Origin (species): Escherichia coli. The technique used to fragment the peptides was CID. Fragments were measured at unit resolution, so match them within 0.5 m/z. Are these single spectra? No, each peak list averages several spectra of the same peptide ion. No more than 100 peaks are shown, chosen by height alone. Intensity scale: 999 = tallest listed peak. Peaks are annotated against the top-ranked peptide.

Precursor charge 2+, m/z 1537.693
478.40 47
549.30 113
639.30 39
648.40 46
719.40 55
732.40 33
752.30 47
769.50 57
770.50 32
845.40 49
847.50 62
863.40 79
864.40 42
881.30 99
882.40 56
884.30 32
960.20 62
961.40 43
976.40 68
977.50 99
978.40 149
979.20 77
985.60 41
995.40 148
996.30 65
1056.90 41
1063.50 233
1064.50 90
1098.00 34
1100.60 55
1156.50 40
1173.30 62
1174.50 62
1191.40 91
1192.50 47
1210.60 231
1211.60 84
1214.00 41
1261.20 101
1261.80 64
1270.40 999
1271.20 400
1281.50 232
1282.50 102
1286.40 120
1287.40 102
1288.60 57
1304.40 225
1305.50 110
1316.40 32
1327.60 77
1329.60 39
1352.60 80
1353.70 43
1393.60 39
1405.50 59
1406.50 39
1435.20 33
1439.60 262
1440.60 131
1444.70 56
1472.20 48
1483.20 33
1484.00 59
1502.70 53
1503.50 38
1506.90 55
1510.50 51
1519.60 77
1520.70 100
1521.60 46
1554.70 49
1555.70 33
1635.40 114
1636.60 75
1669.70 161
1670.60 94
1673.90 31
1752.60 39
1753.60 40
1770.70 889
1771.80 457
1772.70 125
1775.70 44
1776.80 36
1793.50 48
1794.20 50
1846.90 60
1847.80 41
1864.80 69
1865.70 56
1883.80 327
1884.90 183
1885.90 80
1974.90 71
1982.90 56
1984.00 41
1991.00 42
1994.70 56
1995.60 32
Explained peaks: 549.30 = y5 | 648.40 = y6 | 719.40 = y7 | 847.50 = y8 | 976.40 = y9 | 1063.50 = y10 | 1210.60 = y11 | 1281.50 = y12 | 1352.60 = y13 | 1439.60 = y14 | 1554.70 = y15 | 1669.70 = y16 | 1770.70 = y17 | 1883.80 = y18 | 1982.90 = y19 | 1270.40 = y24^2 | 1327.60 = y25^2 | 1472.20 = y28^2 | 881.30 = b8 | 995.40 = b9 | 1191.40 = b11 | 1304.40 = b12 | 1405.50 = b13 | 1520.70 = b14 | 1864.80 = b18 | 1261.20 = y24-H2O^2 | 863.40 = b8-H2O | 977.50 = b9-H2O | 978.40 = b9-NH3 | 1174.50 = b11-NH3 | 1286.40 = b12-H2O | 1502.70 = b14-H2O | 1775.70 = b17-H2O | 1994.70 = b19-NH3 | 864.40 = b8-H2O isotope | 882.40 = b8 isotope | 996.30 = b9 isotope | 1211.60 = y11 isotope | 1282.50 = y12 isotope | 1305.50 = b12 isotope | 1353.70 = y13 isotope | 1406.50 = b13 isotope | 1440.60 = y14 isotope | 1521.60 = b14 isotope | 1555.70 = y15 isotope | 1670.60 = y16 isotope | 1771.80 = y17 isotope | 1884.90 = y18 isotope | 1984.00 = y19 isotope | 1995.60 = b19-NH3 isotope
Proposed peptides:
- MGTMDPTFNPVITDDSAAFSEQAVAAMEK | 99%
Modified residues: none | Monoisotopic mass: 3073.3719 Da | Share of listed intensity explained: 70% | Source protein: Glucose-1-phosphatase (agp, P19926) | Residues: 142-170 | Organism: Escherichia coli | Residues whose order the peaks leave open: G2-M4, P6-F8, A25-K29